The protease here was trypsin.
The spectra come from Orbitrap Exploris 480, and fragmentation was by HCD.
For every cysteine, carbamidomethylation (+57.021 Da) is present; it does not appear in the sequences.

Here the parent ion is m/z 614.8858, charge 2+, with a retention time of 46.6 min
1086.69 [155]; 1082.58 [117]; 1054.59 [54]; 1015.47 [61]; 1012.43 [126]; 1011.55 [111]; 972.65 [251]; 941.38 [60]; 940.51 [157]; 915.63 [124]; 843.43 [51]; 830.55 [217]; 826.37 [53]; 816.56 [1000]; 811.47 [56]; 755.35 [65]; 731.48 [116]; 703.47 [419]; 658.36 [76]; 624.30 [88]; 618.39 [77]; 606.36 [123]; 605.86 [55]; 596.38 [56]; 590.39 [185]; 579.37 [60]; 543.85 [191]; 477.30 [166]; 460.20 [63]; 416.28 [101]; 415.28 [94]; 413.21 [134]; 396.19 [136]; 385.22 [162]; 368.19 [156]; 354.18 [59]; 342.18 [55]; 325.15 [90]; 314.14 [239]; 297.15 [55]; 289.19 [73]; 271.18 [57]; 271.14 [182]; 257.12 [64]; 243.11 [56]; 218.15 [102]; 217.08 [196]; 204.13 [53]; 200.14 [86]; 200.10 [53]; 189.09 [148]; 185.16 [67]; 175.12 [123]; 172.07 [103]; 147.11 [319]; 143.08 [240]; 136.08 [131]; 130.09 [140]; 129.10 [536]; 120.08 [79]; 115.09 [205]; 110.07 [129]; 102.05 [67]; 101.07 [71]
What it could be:
- AANGVIIITTKK (70%)
- AANGVILITTKK (25%)
The sequence fits with Ile and with Leu.
Measured neutral mass: 1227.757 Da
Peak assignments (best match): y7 (816.56) | y1-H2O (129.10) | y6 (703.47) | y1 (147.11) | y9 (972.65) | b2 (143.08) | b4 (314.14) | a2 (115.09) | y10(2+) (543.85) | y5 (590.39) | int. NGV (271.14) | y4 (477.30) | a5 (385.22) | y10 (1086.69) | y1-NH3 (130.09) | b5-NH3 (396.19) | b5 (413.21) | y8 (915.63) | int. NG (172.07) | y11(2+) (579.37) | int. ANGV (342.18)